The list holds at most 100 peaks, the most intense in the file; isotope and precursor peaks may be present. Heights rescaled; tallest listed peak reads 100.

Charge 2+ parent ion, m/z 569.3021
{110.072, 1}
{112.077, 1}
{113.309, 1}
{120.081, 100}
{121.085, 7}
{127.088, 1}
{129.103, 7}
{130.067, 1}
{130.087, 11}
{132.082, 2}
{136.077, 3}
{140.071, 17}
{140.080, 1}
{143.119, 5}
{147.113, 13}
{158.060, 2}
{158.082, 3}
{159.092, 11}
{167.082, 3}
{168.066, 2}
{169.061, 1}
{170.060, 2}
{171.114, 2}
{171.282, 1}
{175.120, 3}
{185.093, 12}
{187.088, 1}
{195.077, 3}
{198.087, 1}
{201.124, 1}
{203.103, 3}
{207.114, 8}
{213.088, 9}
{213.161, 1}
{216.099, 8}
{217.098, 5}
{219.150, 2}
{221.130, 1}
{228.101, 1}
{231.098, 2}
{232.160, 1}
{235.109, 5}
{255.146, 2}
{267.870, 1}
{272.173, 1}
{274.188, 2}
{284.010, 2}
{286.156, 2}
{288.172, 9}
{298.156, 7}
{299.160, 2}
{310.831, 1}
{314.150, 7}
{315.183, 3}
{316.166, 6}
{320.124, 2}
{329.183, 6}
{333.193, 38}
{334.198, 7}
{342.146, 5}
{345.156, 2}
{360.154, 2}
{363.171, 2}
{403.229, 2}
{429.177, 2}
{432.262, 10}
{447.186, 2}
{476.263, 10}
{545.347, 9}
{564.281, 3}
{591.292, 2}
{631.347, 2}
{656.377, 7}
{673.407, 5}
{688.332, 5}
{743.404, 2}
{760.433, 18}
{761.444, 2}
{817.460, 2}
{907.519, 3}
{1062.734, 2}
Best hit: ETFSQLVWK (prob. 99%)
Elemental formula: C54H80N12O15
Matched intensity: 68%
Backbone bonds with an ion: 7 of 8
Protein match: Beta-hexosaminidase subunit alpha (HEXA, P06865)
Position in protein: 140-148
Observed mass: 1136.590 Da
Residues the ladder does not order: E1-T2
Fragment annotation:
- 120.081: F immonium
- 121.085: F immonium 13C
- 129.103: y1-H2O
- 130.087: y1-NH3
- 147.113: y1
- 159.092: W immonium
- 198.087: internal SQ-H2O
- 203.103: a2
- 207.114: internal FS-CO
- 213.088: b2-H2O
- 213.161: internal LV
- 216.099: internal SQ
- 217.098: internal FS-H2O
- 231.098: b2
- 235.109: internal FS
- 286.156: internal VW
- 315.183: y2-H2O
- 316.166: y2-NH3
- 329.183: internal SQL
- 333.193: y2
- 334.198: y2 13C
- 360.154: b3-H2O
- 432.262: y3
- 447.186: b4-H2O
- 545.347: y4
- 656.377: y5-NH3
- 673.407: y5
- 688.332: b6-H2O
- 743.404: y6-NH3
- 760.433: y6

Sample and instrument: Organism: Homo sapiens. Fragmentation was carried out by HCD.